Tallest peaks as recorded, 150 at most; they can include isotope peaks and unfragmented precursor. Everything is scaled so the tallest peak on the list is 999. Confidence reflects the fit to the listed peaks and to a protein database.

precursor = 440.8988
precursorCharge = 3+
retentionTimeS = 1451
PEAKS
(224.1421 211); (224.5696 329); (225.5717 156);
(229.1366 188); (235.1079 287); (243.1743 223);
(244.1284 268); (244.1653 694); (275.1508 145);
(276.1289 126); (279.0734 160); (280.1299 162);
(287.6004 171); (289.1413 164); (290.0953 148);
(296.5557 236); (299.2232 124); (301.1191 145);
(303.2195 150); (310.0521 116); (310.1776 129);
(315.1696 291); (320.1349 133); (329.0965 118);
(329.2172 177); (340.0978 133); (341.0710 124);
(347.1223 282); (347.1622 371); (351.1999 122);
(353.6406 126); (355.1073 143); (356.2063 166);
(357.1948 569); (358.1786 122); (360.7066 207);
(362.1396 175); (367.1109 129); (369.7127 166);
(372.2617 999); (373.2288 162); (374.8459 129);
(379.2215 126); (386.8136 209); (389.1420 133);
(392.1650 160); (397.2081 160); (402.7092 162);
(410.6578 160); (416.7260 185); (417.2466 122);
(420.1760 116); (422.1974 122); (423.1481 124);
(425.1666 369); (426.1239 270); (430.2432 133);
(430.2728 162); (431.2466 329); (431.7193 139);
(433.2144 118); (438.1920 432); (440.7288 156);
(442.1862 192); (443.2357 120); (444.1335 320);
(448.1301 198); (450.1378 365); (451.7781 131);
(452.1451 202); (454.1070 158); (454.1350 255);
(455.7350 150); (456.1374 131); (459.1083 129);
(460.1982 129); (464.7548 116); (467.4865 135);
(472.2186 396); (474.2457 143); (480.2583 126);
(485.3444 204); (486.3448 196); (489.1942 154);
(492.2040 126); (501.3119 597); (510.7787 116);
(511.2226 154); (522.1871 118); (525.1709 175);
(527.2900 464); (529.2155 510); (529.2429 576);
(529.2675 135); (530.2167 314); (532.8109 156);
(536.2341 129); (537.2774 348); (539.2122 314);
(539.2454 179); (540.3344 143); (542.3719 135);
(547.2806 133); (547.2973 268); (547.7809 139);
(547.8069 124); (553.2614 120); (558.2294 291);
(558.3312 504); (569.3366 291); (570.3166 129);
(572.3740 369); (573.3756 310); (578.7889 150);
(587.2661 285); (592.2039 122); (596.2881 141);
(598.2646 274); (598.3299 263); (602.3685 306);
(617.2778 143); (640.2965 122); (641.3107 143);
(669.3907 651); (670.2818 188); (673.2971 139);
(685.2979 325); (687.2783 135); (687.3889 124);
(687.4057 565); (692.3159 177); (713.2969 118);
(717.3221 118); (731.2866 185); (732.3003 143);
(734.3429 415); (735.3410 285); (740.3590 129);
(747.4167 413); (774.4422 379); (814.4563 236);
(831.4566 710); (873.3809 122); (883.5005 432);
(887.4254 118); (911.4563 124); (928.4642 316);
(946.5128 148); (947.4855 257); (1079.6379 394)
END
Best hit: QVFDGSDSLKPK, 0.99
Elemental formula: C58H93N15O20 | Calculated monoisotopic mass: 1319.6721 Da | Error: +1.8 ppm | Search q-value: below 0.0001 | Source protein: site-specific DNA-methyltransferase (adenine-specific) (CCNA_00869, A0A0H3C6H9) | Protein positions: 142-153 | Precursor neutral mass: 1319.675 Da
Annotation: {"243.1743": "y4^2", "244.1653": "y2", "329.2172": "int. SLK", "347.1223": "int. GSDS", "357.1948": "b3-H2O", "358.1786": "b3-NH3", "372.2617": "y3", "472.2186": "b4-H2O", "485.3444": "y4", "529.2429": "b5-H2O", "547.2806": "y10^2", "547.7809": "y10^2 iso1", "572.3740": "y5", "578.7889": "b11-H2O^2", "669.3907": "y6-H2O", "687.4057": "y6", "731.2866": "b7-H2O", "774.4422": "y7", "831.4566": "y8", "928.4642": "y9-H2O"}

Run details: The sample was prepared from Caulobacter vibrioides NA1000. Digestion of the proteins employed trypsin. MS used: timsTOF Pro.